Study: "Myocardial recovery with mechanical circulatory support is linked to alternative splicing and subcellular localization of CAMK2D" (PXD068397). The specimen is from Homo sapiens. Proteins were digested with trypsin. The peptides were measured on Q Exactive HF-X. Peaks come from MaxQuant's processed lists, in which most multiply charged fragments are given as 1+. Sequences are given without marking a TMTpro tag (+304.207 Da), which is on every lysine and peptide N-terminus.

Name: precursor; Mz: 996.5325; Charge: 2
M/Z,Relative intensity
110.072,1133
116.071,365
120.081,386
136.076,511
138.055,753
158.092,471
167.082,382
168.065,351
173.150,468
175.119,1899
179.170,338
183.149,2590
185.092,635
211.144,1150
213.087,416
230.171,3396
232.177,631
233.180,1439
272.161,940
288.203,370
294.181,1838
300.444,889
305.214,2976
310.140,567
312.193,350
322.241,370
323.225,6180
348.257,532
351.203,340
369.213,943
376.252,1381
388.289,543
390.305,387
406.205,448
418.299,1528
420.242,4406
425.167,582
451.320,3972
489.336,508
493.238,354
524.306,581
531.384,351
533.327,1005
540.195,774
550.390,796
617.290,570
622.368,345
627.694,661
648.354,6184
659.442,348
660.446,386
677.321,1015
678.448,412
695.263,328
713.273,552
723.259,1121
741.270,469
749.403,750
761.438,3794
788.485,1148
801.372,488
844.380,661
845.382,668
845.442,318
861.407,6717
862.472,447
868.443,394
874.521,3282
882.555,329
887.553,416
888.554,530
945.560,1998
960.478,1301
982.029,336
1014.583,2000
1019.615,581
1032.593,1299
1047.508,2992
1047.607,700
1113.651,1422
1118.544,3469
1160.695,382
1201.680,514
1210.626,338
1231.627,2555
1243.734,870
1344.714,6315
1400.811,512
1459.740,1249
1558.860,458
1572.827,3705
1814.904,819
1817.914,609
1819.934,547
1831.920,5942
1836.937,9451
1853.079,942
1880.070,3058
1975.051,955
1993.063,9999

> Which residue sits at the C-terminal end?
Arginine, i.e. R.

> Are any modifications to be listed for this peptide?
The answer is no.

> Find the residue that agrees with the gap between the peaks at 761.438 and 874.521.
The distance between the peaks is 113.083, which fits the residue mass of leucine or isoleucine (L/I), 113.084.

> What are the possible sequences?
- DLDLLASVPSPSSSGSR (secure)

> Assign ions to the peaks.
158.09 -> y1-NH3, 175.12 -> y1, 272.16 -> int. LAS, 305.21 -> tag ion, 406.21 -> y4, 420.24 -> b1, 493.24 -> y5, 533.33 -> b2, 648.35 -> b3, 677.32 -> y7, 761.44 -> b4, 844.38 -> y9-NH3, 845.38 -> y9-NH3 isotope, 861.41 -> y9, 874.52 -> b5, 945.56 -> b6, 960.48 -> y10, 1014.58 -> b7-H2O, 1032.59 -> b7, 1047.51 -> y11, 1113.65 -> b8-H2O, 1118.54 -> y12, 1231.63 -> y13, 1344.71 -> y14, 1459.74 -> y15, 1572.83 -> y16

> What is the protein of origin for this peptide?
Stromal membrane-associated protein 2 (SMAP2, Q8WU79), residues 210 to 226.

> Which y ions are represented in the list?
y1, y4, y5, y7, y9, y10, y11, y12, y13, y14, y15 and y16.

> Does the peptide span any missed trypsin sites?
Zero.